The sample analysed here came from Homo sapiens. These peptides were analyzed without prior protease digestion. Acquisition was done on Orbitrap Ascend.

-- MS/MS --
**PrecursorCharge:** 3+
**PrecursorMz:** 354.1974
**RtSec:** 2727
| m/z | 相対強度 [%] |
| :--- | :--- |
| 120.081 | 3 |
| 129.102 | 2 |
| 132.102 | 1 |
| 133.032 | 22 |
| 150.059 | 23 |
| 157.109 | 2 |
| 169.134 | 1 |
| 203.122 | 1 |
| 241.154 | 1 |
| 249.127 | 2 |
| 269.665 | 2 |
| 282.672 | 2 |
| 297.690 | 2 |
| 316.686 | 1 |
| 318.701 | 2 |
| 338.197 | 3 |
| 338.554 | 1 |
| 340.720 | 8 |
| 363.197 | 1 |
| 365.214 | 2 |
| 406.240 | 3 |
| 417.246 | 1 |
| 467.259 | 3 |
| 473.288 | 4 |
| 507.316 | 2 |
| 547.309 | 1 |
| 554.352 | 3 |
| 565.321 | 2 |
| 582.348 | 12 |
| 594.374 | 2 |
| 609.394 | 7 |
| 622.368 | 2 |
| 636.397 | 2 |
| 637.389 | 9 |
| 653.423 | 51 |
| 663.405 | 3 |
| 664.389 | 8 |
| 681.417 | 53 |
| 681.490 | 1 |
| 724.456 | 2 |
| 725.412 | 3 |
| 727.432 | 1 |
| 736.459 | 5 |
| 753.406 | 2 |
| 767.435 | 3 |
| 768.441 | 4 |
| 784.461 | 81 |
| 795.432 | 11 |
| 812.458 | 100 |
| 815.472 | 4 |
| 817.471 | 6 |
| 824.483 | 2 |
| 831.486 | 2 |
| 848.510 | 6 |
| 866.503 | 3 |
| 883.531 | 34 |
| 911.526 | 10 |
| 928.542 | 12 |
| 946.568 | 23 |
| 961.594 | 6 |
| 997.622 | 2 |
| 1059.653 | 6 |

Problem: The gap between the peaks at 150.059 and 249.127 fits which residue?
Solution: Gap 99.068: valine (V), residue mass 99.068.

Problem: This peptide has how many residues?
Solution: Residue count: 9.

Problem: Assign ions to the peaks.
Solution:
150.059	y1
249.127	y2
241.154	b4++
582.348	b5
681.417	b6
812.458	b7
911.526	b8
565.321	b5-NH3
282.672	b5-H2O++
663.405	b6-H2O
664.389	b6-NH3
795.432	b7-NH3
554.352	a5
653.423	a6
784.461	a7
883.531	a8

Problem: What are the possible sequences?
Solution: RPRATVMVM (0.99)

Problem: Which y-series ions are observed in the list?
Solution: y1 and y2.

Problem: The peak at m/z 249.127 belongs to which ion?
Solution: m/z 249.127 is due to y2, that is, the last 2 residues (VM), charge 1+.

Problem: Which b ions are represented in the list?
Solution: b4, b5, b6, b7 and b8.

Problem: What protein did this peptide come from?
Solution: Renin receptor (ATP6AP2, O75787), residues 71 to 79.